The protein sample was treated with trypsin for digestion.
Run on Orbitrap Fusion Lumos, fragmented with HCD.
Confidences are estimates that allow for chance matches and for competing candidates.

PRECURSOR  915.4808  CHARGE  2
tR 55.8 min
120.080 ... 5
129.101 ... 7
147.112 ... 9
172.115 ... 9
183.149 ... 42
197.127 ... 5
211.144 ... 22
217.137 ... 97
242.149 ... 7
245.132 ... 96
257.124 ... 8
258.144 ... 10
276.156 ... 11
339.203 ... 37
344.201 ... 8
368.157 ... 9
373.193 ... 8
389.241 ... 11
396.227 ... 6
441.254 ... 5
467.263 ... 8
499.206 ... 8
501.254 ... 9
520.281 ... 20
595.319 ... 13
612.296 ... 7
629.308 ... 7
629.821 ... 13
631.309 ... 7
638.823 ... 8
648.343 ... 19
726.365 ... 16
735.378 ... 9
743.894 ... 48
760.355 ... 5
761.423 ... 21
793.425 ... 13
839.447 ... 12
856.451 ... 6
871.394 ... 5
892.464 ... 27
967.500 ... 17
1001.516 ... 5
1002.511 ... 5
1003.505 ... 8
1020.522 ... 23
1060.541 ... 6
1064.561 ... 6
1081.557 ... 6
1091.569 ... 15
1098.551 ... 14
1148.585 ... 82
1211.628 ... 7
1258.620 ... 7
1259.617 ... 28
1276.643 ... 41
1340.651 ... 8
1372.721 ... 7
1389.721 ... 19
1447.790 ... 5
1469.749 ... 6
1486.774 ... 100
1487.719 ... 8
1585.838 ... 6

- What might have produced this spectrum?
  MIVPLQGAQMLQMLEK 90%

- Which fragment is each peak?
  129.10 -> y1-H2O, 147.11 -> y1, 183.15 -> int PL-CO, 197.13 -> int VP, 211.14 -> int PL, 217.14 -> a2, 242.15 -> int LQ, 245.13 -> b2, 257.12 -> int QGA, 258.14 -> y2-H2O, 276.16 -> y2, 339.20 -> int PLQ, 344.20 -> b3, 373.19 -> int QML, 389.24 -> y3, 396.23 -> int PLQG, 441.25 -> b4, 467.26 -> int PLQGA, 520.28 -> y4, 595.32 -> int PLQGAQ, 629.82 -> y11-H2O++, 631.31 -> y5-NH3, 638.82 -> y11++, 648.34 -> y5, 735.38 -> y13-NH3++, 743.89 -> y13++, 761.42 -> y6, 793.43 -> y14++, 892.46 -> y7, 1002.51 -> y8-H2O, 1003.51 -> y8-NH3, 1020.52 -> y8, 1091.57 -> y9, 1148.59 -> y10, 1258.62 -> y11-H2O, 1259.62 -> y11-NH3, 1276.64 -> y11, 1389.72 -> y12, 1469.75 -> y13-NH3, 1486.77 -> y13, 1585.84 -> y14

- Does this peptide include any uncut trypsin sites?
  No site was missed.

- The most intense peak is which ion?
  The ion y13 gives the peak at m/z 1486.774; it corresponds to the last 13 residues (PLQGAQMLQMLEK), charge 1+.